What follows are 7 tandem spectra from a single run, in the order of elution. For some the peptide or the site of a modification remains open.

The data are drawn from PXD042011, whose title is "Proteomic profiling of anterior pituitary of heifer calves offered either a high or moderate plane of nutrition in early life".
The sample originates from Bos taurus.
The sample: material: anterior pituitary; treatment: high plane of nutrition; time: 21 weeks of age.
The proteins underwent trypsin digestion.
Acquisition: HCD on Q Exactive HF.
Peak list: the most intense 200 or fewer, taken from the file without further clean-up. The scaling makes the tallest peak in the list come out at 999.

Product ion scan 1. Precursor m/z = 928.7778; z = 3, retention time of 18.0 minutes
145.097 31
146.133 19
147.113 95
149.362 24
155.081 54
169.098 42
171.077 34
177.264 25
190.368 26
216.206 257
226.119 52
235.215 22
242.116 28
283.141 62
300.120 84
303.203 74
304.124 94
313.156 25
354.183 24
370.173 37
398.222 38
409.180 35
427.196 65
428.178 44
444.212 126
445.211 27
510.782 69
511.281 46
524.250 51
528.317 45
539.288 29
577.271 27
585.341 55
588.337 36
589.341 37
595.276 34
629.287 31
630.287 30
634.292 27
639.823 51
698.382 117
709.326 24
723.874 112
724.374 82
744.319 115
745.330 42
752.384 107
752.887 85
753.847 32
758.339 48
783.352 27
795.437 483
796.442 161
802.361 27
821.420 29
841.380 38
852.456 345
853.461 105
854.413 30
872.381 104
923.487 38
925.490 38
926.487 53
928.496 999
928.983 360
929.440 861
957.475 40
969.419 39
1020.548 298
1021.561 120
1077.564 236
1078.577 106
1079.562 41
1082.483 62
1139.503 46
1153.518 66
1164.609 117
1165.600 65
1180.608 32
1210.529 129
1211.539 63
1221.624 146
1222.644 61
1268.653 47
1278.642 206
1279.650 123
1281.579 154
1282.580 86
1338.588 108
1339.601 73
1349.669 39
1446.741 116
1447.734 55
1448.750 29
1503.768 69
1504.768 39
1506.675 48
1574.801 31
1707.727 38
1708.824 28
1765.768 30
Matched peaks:
y1 +K	147.113
y3 +GV	303.203
y5 +PQ	528.317
y6 +G	585.341
y7 +P[Oxidation]	698.382
y8 +P	795.437
y8++	398.222
y9 +G	852.456
y10 +A	923.487
y11 +P	1020.548
y11++	510.782
y12 +G	1077.564
y12++	539.288
y13 +S	1164.609
y14 +G	1221.624
y15 +G	1278.642
y15++	639.823
y16 +A	1349.669
y17 +P	1446.741
y17++	723.874
y18 +G	1503.768
y18++	752.384
y19 +A	1574.801
b3 +GAP[Oxidation]	242.116
b5 +GE	428.178
b11	969.419
b12 +P[Oxidation]	1082.483
b13 +G	1139.503
b14 +A	1210.529
b15 +A	1281.579
b16 +G	1338.588
b18 +PA	1506.675
b18++	753.847
b21 +GGS	1707.727
b7-H2O	595.276
b17-H2O++	709.326
b20-NH3++	802.361
internal-GP	155.081
internal-PA	169.098
internal-P[Oxidation]G	171.077
internal-PQ	226.119
internal-GPQ	283.141
internal-P[Oxidation]GE	300.120
internal-P[Oxidation]GAAG	370.173
internal-PAGGSG	427.196
internal-EKGE	444.212
internal-EKGE 13C	445.211
y11++ 13C	511.281
y17++ 13C	724.374
y18++ 13C	752.887
y8 13C	796.442
y9 13C	853.461
y12 13C	1078.577
b14 13C	1211.539
y15 13C	1279.650
b15 13C	1282.580
b16 13C	1339.601
y17 13C	1447.734
y18 13C	1504.768
Interpretation: GAP[Oxidation]GEKGEGGP[Oxidation]P[Oxidation]GAAGPAGGSGPAGPP[Oxidation]GPQGVK (prob. 50%) / another sequence or form (prob. 50%)

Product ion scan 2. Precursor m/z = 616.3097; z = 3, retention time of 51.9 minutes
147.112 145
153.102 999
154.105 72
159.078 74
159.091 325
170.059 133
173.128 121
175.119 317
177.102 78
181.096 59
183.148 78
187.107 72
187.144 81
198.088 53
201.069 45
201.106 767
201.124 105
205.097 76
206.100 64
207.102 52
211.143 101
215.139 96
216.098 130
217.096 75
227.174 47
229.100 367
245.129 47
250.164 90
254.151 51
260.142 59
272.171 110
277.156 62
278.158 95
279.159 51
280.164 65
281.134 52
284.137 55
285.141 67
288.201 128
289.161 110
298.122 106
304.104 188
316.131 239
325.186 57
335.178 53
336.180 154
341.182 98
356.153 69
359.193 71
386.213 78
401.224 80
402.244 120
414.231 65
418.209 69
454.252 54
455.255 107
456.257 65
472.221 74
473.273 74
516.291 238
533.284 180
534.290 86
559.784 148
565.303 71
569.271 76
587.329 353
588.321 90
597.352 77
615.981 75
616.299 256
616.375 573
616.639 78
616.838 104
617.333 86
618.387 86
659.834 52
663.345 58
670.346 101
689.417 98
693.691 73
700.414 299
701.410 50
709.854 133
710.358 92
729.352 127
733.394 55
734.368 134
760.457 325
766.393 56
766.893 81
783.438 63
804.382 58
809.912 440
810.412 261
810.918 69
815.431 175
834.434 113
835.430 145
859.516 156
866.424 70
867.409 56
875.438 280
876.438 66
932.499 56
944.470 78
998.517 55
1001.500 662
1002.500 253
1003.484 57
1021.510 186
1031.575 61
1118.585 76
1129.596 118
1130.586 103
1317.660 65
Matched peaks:
y1 +R	175.119
y2 +N	289.161
y3 +I	402.244
y4 +N	516.291
y5 +A	587.329
y6 +L	700.414
y7 +D	815.431
y8 +E	944.470
y9 +G	1001.500
y10 +K	1129.596
y10++	565.303
y12 +GM	1317.660
y13++ +T	709.854
y14++ +L	766.393
y15++ +S	809.912
y16++ +M	875.438
b2 +PM	229.100
b3 +S	316.131
y16-H2O++	866.424
b3-H2O	298.122
b6-H2O	569.271
a2	201.106
internal-SLTG	359.193
internal-TGMK	418.209
y13++ 13C	710.358
y14++ 13C	766.893
y15++ 13C	810.412
y15++ 13C2	810.918
y9 13C	1002.500
Interpretation: PMSLTGMKGEDLANINR (prob. 99%)

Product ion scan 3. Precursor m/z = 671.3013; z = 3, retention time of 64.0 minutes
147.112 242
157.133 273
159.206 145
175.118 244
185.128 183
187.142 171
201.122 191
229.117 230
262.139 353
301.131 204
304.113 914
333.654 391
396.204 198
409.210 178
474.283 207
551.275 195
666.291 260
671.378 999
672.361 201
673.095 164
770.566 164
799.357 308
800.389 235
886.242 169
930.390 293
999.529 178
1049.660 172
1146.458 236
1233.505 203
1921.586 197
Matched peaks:
y1 +K	147.112
y2 +D	262.139
y3 +F	409.210
y6 +FNE	799.357
y7 +M	930.390
y9 +SE	1146.458
y10 +S	1233.505
b2 +HY	301.131
b4 +IH	551.275
b5 +D	666.291
b5++	333.654
b3-H2O	396.204
internal-LS	201.122
internal-DL	229.117
internal-SSE	304.113
Interpretation: HYIHDLSSEMFNEFDK (prob. 99%)

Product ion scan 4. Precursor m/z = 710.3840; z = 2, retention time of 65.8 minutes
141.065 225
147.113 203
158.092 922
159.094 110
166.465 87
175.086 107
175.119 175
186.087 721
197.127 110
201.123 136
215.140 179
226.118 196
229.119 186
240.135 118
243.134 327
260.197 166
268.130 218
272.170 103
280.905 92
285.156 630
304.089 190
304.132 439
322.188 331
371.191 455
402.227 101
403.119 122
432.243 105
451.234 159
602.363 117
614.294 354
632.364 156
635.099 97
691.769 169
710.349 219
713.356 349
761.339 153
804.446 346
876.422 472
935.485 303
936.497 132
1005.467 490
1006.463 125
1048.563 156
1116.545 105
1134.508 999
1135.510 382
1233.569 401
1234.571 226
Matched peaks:
y1 +K	147.113
y2 +L	260.197
y4 +GD	432.243
y6 +SL	632.364
y8 +TA	804.446
y9 +M	935.485
y10 +I	1048.563
b2 +LE	243.134
b3 +Q	371.191
a2	215.140
internal-MTA	304.132
y9 13C	936.497
Interpretation: LEQIMTASLGDLK at M+1 (prob. 99%)

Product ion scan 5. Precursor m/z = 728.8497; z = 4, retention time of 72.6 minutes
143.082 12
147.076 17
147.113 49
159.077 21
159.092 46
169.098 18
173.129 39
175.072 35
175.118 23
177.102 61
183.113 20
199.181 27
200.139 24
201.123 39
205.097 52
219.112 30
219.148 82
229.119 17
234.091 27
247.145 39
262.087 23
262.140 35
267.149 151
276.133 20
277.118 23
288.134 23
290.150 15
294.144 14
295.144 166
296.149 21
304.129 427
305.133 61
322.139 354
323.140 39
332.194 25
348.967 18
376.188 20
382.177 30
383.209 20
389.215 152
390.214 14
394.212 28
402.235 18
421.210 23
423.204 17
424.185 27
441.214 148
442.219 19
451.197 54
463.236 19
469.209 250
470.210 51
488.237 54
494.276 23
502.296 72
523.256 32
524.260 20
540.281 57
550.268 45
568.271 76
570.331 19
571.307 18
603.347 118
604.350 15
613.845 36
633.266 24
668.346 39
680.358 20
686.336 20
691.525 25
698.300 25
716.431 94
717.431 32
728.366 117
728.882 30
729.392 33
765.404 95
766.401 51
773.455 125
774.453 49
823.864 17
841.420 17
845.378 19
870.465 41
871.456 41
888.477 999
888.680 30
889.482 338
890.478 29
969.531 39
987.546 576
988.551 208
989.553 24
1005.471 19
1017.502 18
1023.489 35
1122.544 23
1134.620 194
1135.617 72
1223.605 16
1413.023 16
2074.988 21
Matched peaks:
y1 +K	147.113
y4 +HWT	571.307
y5 +P	668.346
y6 +P	765.404
y6++	383.209
y8 +EE	1023.489
y9 +V	1122.544
y10 +T	1223.605
b2 +C[Carbamidomethyl]T	262.087
b6	633.266
y8-H2O	1005.471
a2	234.091
Imm-W	159.092
y6 13C	766.401
Interpretation: C[Carbamidomethyl]TASNVLGSATHDFQVTVEEPPHWTK at M+1 (prob. 90%)

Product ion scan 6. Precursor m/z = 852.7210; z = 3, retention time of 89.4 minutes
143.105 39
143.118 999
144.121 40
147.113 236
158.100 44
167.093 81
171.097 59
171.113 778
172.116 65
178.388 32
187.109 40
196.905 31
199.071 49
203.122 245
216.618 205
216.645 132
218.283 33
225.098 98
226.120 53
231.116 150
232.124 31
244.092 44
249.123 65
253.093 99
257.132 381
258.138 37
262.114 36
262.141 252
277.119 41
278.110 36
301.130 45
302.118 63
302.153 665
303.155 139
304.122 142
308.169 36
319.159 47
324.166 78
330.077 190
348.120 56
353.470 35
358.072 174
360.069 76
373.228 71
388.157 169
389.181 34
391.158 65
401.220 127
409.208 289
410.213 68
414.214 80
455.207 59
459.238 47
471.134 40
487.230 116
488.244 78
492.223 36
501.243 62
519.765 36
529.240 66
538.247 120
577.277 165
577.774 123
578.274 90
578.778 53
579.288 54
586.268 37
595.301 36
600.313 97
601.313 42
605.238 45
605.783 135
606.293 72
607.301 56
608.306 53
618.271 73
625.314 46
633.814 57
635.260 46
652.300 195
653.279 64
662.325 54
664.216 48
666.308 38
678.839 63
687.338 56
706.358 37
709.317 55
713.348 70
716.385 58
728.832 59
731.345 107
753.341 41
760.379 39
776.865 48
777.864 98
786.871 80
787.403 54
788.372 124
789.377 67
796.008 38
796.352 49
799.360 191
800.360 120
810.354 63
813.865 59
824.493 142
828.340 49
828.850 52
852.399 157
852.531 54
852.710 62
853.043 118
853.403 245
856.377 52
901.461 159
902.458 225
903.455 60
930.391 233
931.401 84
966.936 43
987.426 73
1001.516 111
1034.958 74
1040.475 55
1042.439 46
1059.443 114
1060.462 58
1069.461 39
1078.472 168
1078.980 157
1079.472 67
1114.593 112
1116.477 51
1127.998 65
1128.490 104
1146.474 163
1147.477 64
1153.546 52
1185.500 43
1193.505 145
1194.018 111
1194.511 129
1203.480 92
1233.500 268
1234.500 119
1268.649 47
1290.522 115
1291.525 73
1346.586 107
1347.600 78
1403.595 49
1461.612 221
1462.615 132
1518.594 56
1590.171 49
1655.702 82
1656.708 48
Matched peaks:
y1 +K	147.113
y2 +D	262.141
y3 +F	409.208
y4 +E	538.247
y5 +N	652.300
y6 +F	799.360
y7 +M	930.391
y8 +E	1059.443
y9 +S	1146.474
y10 +S	1233.500
y11 +L	1346.586
y12 +D	1461.612
y13 +H[Carbamidomethyl]	1655.702
y13++	828.340
y16++ +HYI	1034.958
y17++ +S	1078.472
y18++ +V	1127.998
y19++ +M	1193.505
b2 +AV	171.113
b3 +M	302.153
b4 +V	401.220
b5 +S	488.244
b6 +H	625.314
b7 +Y	788.372
b8 +I	901.461
b10++ +H[Carbamidomethyl]D	605.783
b11++ +L	662.325
b14++ +SSE	813.865
y5-NH3	635.260
y8-NH3	1042.439
y17-H2O++	1069.461
a2	143.118
a4	373.228
a7	760.379
internal-VS	187.109
internal-VM-CO	203.122
internal-SH	225.098
internal-VM	231.116
internal-NE	244.092
internal-EF-CO	249.123
internal-EF	277.119
internal-HY	301.130
internal-IH[Carbamidomethyl]	308.169
internal-VSH	324.166
internal-SEM	348.120
internal-FNE	391.158
internal-HYI	414.214
internal-MVSH	455.207
internal-VSHY	487.230
internal-SHYI	501.243
a2 13C	144.121
b2 13C	172.116
b3 13C	303.155
y3 13C	410.213
b7 13C	789.377
y6 13C	800.360
y7 13C	931.401
y17++ 13C	1078.980
y18++ 13C	1128.490
y9 13C	1147.477
y10 13C	1234.500
y11 13C	1347.600
y12 13C	1462.615
y13 13C	1656.708
Interpretation: AVMVSHYIH[Carbamidomethyl]DLSSEMFNEFDK (prob. 70%) / another sequence or form (prob. 30%)

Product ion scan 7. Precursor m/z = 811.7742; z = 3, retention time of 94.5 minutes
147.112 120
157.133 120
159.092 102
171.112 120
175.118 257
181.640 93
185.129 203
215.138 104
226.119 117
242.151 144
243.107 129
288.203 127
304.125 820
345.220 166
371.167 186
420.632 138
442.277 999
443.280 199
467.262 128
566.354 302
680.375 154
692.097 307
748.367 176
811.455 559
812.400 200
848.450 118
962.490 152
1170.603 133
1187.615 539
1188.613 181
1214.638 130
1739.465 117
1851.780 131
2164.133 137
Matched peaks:
y1 +R	175.118
y6	748.367
y8 +TI	962.490
y10 +PQ	1187.615
b2 +NQ	243.107
b3 +Q	371.167
b6 +PVL	680.375
b8 +PA	848.450
y10-NH3	1170.603
internal-PAG	226.119
internal-PAGLQ	467.262
Imm-W	159.092
y10 13C	1188.613
Interpretation: NQQPVLPAGLQVPQTIVSSWNR at M+1 (prob. 90%)